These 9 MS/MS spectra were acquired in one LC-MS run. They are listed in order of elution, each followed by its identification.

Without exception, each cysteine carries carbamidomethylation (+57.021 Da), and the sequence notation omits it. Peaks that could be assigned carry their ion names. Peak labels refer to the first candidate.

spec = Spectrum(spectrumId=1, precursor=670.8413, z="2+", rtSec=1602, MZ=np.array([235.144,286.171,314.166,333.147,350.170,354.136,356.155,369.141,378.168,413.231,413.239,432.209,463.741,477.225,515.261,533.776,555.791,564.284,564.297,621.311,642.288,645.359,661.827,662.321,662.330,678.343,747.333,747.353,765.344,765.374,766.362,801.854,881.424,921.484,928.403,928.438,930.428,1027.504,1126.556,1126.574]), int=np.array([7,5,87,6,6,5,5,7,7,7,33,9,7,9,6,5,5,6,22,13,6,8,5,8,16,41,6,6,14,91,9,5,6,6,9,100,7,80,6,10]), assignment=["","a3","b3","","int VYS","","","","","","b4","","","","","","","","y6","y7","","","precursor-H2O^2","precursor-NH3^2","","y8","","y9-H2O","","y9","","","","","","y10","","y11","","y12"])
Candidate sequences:
1) DVVVYSGGTTSAGK (secure, 99%)
Precursor mass error: +4.5 ppm | Explained intensity: 73% | Cleavages seen: 7 of 13 | Protein match: Acetate--CoA ligase [ADP-forming] II subunit alpha (NEF87_004163, A0ABY6HWH2)

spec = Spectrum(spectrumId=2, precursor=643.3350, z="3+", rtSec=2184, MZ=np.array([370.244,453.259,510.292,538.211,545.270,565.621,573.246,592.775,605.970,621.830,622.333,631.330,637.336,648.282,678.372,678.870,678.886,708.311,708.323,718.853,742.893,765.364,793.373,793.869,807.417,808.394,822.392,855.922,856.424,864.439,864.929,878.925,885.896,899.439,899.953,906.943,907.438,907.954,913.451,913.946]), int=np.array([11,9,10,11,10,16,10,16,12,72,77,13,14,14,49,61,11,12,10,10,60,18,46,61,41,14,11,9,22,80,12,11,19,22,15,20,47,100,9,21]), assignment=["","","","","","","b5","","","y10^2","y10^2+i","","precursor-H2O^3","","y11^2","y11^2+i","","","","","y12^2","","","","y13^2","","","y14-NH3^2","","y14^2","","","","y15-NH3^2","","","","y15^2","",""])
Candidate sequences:
1) LSNEEIAEINLNRQER (probable, 90%)
Precursor mass error: +3.8 ppm | Explained intensity: 55% | Cleavages seen: 6 of 15 | Protein match: Uncharacterized protein (NEF87_004051, A0ABY6HWK5)

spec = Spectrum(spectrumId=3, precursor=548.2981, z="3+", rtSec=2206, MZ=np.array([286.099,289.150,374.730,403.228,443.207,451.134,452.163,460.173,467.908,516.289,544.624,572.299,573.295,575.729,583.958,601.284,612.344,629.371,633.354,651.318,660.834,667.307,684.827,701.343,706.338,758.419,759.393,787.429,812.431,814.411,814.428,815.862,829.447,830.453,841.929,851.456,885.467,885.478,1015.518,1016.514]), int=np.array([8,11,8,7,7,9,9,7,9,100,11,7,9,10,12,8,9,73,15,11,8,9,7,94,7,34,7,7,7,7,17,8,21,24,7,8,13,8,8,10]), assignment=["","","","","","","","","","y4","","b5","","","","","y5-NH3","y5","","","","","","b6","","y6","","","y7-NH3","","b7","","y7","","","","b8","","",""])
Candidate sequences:
1) KLSNEEIAEINLNR (probable, 90%)
Precursor mass error: +2.4 ppm | Explained intensity: 58% | Cleavages seen: 6 of 13 | Protein match: Uncharacterized protein (NEF87_004051, A0ABY6HWK5)

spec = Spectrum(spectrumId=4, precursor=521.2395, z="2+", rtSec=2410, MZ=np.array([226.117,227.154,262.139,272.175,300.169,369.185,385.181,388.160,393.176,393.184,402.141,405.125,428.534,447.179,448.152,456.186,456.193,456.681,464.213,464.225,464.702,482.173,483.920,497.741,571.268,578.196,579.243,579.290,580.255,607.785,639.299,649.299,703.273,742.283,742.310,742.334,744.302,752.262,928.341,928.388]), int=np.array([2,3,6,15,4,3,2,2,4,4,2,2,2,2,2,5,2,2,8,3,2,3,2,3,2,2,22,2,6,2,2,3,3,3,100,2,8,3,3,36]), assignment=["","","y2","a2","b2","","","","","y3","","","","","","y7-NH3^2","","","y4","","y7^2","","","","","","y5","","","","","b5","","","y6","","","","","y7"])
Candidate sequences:
1) LWYDAMDK (secure, 99%)
Precursor mass error: +0.7 ppm | Explained intensity: 72% | Cleavages seen: 6 of 7 | Protein match: Transcription regulator TrmB N-terminal domain-containing protein (NEF87_001274, A0ABY6HQY6)

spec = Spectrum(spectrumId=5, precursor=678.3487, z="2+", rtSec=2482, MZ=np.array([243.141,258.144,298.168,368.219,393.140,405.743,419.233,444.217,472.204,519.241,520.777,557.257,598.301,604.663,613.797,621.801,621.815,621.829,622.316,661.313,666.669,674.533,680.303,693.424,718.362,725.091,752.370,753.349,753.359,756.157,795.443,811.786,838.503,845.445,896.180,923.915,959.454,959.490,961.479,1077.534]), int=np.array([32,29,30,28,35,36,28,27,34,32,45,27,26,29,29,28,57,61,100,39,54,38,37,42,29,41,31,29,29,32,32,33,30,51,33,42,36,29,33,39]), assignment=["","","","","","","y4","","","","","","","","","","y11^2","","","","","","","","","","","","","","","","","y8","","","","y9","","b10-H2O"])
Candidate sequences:
1) LPWNDITPASNK (probable, 90%)
Precursor mass error: -3.9 ppm | Explained intensity: 14% | Cleavages seen: 4 of 11 | Protein match: Tungsten-containing aldehyde ferredoxin oxidoreductase (NEF87_000081, A0ABY6HJT9)

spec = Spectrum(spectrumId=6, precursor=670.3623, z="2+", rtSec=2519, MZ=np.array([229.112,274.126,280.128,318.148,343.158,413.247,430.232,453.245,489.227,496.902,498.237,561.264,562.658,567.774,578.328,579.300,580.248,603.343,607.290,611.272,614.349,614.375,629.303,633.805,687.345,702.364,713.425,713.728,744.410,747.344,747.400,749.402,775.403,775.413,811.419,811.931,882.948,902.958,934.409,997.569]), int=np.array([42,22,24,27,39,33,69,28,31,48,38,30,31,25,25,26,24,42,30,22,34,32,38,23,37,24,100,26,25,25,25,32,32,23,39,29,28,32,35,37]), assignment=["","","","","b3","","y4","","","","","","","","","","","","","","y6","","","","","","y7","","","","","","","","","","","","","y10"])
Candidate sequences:
1) DLNGNLVAIGPEK (probable, 90%)
Precursor mass error: -3.2 ppm | Explained intensity: 21% | Cleavages seen: 4 of 12 | Protein match: Uncharacterized protein (NEF87_002734, A0ABY6HSG6)

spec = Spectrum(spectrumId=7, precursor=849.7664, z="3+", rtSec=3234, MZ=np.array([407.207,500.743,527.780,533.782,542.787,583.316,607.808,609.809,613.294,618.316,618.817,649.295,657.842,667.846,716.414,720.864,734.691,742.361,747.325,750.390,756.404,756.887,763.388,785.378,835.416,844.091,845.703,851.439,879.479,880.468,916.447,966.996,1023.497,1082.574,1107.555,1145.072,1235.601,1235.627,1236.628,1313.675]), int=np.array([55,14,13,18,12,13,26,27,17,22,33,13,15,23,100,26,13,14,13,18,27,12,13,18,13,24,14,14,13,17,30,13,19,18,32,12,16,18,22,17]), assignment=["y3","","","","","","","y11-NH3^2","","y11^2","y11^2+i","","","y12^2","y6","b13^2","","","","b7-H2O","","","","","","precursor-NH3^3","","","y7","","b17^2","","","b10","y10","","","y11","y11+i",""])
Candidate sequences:
1) LEFGIAHNTVMVQGGNYPLVMTR (probable, 90%)
Precursor mass error: -0.0 ppm | Explained intensity: 54% | Cleavages seen: 7 of 22 | Protein match: FAD-binding PCMH-type domain-containing protein (NEF87_004856, A0ABY6I174)

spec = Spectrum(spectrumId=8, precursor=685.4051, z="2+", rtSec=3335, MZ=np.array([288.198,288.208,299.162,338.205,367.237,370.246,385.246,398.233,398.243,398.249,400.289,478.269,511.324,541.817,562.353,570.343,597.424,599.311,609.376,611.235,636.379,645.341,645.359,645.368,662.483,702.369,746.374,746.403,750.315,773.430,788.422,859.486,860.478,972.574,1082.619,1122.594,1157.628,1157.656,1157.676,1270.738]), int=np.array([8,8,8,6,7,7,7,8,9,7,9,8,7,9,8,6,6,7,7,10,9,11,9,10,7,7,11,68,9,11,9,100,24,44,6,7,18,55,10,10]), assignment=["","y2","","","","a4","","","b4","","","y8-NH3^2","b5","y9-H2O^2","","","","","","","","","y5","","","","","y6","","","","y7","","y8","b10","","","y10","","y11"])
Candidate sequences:
1) VIGQILTLEDLR (secure, 99%)
Precursor mass error: -1.5 ppm | Explained intensity: 58% | Cleavages seen: 7 of 11 | Protein match: Sulfide dehydrogenase subunit alpha (NEF87_003529, A0ABY6HUQ2)

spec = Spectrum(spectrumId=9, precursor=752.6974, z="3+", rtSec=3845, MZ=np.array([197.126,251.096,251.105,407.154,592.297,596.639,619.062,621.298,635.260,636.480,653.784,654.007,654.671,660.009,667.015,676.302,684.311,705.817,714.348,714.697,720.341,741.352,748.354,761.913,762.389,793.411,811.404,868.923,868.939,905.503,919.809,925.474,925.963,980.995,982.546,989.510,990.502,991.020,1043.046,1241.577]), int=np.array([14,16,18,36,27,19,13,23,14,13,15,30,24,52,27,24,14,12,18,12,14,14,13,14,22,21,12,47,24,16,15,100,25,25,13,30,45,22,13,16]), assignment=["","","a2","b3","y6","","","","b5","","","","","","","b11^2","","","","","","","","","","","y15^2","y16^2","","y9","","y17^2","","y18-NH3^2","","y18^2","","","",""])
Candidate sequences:
1) DYQIDTIYHMASLLSATGEK (probable, 90%)
Precursor mass error: -3.4 ppm | Explained intensity: 38% | Cleavages seen: 6 of 19 | Protein match: GDP-L-fucose synthase (NEF87_000166, A0ABY6HKD3)

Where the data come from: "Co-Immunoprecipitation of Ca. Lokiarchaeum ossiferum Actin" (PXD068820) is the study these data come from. Sampled organism(s): Candidatus Lokiarchaeum ossiferum. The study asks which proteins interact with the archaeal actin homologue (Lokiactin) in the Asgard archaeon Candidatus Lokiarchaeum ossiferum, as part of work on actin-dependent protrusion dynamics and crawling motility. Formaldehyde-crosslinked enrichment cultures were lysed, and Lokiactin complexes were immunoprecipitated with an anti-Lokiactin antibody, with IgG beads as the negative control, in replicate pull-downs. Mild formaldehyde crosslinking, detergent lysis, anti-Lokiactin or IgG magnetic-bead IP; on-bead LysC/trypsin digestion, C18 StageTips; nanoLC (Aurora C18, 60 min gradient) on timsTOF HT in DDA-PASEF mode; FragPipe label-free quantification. Recorded for this sample: material: formaldehyde-crosslinked cell lysate; treatment: anti-Lokiactin antibody pull-down; extract: immunoprecipitation, on-bead digest. Proteins were proteolysed with trypsin. The instrument in this experiment was timsTOF HT.